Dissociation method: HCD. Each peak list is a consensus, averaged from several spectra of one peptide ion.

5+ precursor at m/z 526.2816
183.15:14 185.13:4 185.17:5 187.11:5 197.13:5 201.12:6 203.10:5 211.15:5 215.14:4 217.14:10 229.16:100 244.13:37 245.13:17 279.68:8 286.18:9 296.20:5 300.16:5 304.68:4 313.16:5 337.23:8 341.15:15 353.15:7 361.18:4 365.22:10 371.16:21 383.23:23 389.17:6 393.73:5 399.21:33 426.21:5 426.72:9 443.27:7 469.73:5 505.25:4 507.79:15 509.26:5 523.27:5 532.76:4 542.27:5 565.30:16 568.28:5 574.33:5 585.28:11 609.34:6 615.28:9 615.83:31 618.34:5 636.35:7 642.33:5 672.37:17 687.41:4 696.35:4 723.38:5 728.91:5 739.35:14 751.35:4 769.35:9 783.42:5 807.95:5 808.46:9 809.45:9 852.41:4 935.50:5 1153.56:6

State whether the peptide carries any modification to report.
None.

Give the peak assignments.
185.13: b2
279.68: y4^2+
389.17: internal TESA
393.73: y6^2+
443.27: y7^2+
505.25: b6-18
507.79: y8^2+
523.27: b6
565.30: y9^2+
615.83: y10^2+
618.34: b7-18
636.35: b7
672.37: y11^2+
728.91: y12^2+
783.42: b8
807.95: y14^2+
808.46: y14^2+ iso1
1153.56: b12-18

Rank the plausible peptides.
* IAHGGSIFTESAIITDEVIDNIRR (prob. 99%)

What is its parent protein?
Propionate kinase (tdcD, P11868), residues 87 to 110.

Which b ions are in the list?
b2, b6, b7 and b8.